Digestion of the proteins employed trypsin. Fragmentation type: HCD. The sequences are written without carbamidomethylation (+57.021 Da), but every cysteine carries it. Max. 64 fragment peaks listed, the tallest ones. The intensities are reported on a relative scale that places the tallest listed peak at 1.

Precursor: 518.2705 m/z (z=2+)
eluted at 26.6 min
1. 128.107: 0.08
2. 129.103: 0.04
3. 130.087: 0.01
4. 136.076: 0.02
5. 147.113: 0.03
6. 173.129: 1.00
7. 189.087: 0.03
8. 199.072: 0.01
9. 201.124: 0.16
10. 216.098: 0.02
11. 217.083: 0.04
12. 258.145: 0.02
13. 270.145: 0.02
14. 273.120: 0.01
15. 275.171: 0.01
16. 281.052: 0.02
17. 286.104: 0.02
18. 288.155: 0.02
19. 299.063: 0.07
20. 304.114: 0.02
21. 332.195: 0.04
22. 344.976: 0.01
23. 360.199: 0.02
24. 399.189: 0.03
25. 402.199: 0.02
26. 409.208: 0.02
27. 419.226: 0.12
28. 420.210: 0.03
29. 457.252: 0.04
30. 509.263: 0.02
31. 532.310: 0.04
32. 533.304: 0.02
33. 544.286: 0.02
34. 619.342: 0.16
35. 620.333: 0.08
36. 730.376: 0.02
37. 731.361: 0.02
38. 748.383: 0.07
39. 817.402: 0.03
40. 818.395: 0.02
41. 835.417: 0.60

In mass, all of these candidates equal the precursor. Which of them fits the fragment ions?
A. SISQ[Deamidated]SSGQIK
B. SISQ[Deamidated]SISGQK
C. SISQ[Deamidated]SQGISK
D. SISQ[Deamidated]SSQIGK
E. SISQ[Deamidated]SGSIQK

The answer is B, SISQ[Deamidated]SISGQK.

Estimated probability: 99%
Annotation: {"173.129": "a2+", "835.417": "y8+", "619.342": "y6+", "201.124": "b2+", "419.226": "y4+", "748.383": "y7+", "332.195": "y3+", "532.310": "y5+", "129.103": "y1-H2O+", "217.083": "internal SQ[Deamidated]", "189.087": "internal SQ[Deamidated]-CO", "817.402": "y8-H2O+", "147.113": "y1+", "399.189": "b4-H2O+", "286.104": "internal SQ[Deamidated]S-H2O", "288.155": "b3+", "731.361": "y7-NH3+", "270.145": "b3-H2O+", "818.395": "y8-NH3+", "409.208": "y8-H2O++", "730.376": "y7-H2O+", "509.263": "p-H2O++", "258.145": "y2-NH3+", "402.199": "y4-NH3+", "304.114": "internal SQ[Deamidated]S", "130.087": "y1-NH3+", "273.120": "internal SGQ", "199.072": "internal SQ[Deamidated]-H2O", "275.171": "y2+"}